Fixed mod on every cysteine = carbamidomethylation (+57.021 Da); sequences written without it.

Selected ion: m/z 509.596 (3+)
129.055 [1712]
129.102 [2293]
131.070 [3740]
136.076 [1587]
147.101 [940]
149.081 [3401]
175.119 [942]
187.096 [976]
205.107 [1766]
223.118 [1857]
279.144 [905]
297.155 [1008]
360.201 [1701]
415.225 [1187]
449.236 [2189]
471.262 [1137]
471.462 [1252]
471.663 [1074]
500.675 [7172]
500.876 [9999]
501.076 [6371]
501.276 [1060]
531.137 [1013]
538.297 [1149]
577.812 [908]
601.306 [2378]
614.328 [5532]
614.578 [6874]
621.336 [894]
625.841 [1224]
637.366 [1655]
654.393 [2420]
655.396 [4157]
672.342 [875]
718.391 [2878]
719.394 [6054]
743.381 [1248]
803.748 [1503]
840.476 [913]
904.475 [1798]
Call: SSHLIVM(+15.99)AATNRPN
Confidence: fairly high, 85%
Close rivals: other, very low, 15%
Modifications: oxidation on M7
Formula: C63H107N21O21S
Share of listed intensity explained: 7%
Precursor neutral mass: 1525.766 Da
Residues whose order the peaks leave open: S1-I5, T10-N14
Fragment ions: b_5 (538.297), y_5 (601.306), b_6 (637.366), y_6 (672.342), y_7 (743.381)

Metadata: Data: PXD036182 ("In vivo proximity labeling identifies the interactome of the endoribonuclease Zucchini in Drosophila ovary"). Sample organism: Drosophila melanogaster. Recorded for this sample: material: ovary; genotype: transgenic Zucchini-TurboID; treatment: bait: Zucchini-TurboID; extract: streptavidin-enriched biotinylated peptides. Digestion enzyme: trypsin. The fragmentation method was HCD, and the measurements were made on Orbitrap Eclipse.